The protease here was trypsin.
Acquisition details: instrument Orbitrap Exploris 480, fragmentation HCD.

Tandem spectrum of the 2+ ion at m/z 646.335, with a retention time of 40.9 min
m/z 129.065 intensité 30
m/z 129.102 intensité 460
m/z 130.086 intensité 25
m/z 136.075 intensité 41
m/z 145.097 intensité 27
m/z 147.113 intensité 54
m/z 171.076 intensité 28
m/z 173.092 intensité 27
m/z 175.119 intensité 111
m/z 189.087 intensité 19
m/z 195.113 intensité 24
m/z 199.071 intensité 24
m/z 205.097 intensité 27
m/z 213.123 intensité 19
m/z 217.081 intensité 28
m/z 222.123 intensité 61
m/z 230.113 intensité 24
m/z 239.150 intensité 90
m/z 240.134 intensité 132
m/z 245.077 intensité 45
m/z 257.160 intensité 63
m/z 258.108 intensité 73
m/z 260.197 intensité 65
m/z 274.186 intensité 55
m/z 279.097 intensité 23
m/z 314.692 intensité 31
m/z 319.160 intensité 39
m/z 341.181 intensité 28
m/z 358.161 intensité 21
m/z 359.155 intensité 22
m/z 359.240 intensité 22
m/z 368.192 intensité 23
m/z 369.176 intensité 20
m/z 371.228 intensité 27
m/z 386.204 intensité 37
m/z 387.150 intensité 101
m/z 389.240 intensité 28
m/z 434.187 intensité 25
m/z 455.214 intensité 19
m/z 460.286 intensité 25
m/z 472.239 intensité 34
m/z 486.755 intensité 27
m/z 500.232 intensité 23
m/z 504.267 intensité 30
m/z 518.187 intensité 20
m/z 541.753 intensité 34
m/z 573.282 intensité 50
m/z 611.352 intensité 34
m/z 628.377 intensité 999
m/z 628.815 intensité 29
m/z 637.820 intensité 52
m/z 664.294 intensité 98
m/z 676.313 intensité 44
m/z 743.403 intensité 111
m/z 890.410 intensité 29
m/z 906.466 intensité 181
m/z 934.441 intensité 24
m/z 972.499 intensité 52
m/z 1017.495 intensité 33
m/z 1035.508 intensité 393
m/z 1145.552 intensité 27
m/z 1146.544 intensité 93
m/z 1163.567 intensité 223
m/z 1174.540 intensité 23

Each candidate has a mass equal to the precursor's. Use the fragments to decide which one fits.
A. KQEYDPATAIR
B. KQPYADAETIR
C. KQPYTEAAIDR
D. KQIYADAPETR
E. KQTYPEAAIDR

A, namely KQEYDPATAIR. The b and y ion matches total 12 for A, 4 for B, 4 for C, 4 for D and 5 for E.

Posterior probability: 99%
Fragment ions: 628.38: y6, 1035.51: y9, 1163.57: y10, 906.47: y8, 240.13: b2-NH3, 175.12: y1, 743.40: y7, 664.29: b5, 1146.54: y10-NH3, 239.15: b2-H2O, 258.11: internal-QE, 257.16: b2, 637.82: prec-NH3 2+, 573.28: y10-H2O 2+, 136.08: Y immonium, 386.20: b3, 611.35: y6-NH3, 1017.50: y9-H2O, 314.69: y6 2+, 341.18: internal-PATA, 1145.55: y10-H2O, 173.09: internal-AT, 145.10: internal-AT-CO, 460.29: y4, 230.11: internal-QE-CO, 368.19: b3-H2O, 279.10: internal-YD, 359.24: y3, 369.18: b3-NH3